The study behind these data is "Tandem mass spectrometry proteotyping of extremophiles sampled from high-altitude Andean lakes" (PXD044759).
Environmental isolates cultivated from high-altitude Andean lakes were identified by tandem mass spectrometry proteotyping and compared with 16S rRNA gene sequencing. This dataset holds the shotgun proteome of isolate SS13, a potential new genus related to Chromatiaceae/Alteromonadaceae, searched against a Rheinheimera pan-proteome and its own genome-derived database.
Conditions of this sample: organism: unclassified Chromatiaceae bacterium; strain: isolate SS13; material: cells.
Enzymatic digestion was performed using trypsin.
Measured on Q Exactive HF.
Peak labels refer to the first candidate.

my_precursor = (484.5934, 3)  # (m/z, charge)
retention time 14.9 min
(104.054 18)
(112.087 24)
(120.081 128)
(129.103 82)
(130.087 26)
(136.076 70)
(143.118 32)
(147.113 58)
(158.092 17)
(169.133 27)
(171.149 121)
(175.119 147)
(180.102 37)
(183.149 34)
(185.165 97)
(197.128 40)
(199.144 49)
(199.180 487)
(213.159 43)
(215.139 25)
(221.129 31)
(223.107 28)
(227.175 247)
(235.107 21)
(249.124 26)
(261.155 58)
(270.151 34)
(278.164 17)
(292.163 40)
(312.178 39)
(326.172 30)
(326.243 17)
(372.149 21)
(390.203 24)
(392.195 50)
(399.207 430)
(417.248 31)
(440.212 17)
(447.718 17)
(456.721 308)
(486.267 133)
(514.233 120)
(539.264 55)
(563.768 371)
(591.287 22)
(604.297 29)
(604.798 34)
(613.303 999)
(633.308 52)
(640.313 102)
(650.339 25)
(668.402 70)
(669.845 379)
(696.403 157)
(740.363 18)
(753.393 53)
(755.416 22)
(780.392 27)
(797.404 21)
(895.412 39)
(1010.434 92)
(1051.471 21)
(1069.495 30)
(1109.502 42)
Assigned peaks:
m/z 175.119: y1+
m/z 650.339: y5+
m/z 797.404: y6+
m/z 399.207: y6++
m/z 456.721: y7++
m/z 514.233: y8++
m/z 563.768: y9++
m/z 613.303: y10++
m/z 669.845: y11++
m/z 227.175: b2+
m/z 326.243: b3+
m/z 158.092: y1-NH3+
m/z 633.308: y5-NH3+
m/z 390.203: y6-H2O++
m/z 895.412: y7-NH3+
m/z 447.718: y7-H2O++
m/z 1010.434: y8-NH3+
m/z 1109.502: y9-NH3+
m/z 604.297: y10-H2O++
m/z 199.180: a2+
m/z 171.149: int(VV-CO)
m/z 185.165: int(LV-CO)
m/z 199.144: int(VV)
m/z 213.159: int(LV)
m/z 235.107: int(FS)
m/z 104.054: imm. M
m/z 112.087: imm. R-NH3
m/z 120.081: imm. F
m/z 604.798: y10-H2O++ 13C
Sequence: ILVVDDFSTMRR - 0.99
Modifications: none
Formula: C63H106N18O19S
Mass error: -1.3 ppm
Intensity explained: 74%
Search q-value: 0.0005
Order not shown by the fragments: S8-R11